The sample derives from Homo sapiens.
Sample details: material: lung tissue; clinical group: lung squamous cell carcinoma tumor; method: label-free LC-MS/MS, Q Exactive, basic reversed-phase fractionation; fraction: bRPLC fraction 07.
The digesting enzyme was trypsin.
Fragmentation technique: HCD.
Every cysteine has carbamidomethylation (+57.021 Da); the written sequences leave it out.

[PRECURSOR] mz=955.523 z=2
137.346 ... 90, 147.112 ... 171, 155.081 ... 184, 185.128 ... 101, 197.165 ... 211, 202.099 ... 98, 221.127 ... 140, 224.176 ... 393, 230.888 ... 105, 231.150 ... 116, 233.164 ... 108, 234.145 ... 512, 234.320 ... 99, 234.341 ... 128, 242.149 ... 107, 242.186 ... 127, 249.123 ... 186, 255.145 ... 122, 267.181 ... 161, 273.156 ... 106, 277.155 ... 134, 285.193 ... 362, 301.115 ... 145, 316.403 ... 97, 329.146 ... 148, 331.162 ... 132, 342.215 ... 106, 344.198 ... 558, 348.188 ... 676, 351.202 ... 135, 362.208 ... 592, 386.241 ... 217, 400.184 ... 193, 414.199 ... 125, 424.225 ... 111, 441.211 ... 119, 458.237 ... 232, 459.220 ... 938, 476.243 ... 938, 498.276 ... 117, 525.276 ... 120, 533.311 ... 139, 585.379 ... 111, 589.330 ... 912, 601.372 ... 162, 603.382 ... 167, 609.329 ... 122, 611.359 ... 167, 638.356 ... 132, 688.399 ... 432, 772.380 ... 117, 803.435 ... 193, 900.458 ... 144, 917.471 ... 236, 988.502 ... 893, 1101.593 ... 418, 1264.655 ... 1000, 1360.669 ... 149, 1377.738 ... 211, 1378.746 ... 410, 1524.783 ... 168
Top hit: (+43.01)-KLTFLYLANDVIQNSK (high)
Chemical formula: C87H140N22O26; Bonds covered: 14 of 15; Measured neutral mass: 1909.031 Da; Residues the ladder does not order: K1-L2
Interpreted peaks: y11 at 1264.655, y4-NH3 at 459.220, y4 at 476.243, y5 at 589.330, y9 at 988.502, y3 at 348.188, LTF internal at 362.208, LTF-H2O internal at 344.198, y2 at 234.145, y6 at 688.399, y10 at 1101.593, b2 at 285.193, y8 at 917.471, y4-H2O at 458.237, b3 at 386.241, y12 at 1377.738, y7 at 803.435, ANDV internal at 400.184, TF internal at 249.123, y1 at 147.112, b2-H2O at 267.181, NDV internal at 329.146, AND internal at 301.115, TF-CO internal at 221.127, b4 at 533.311, LY internal at 277.155, y3-NH3 at 331.162, LAND internal at 414.199, FLY internal at 424.225, IQ internal at 242.149, LA internal at 185.128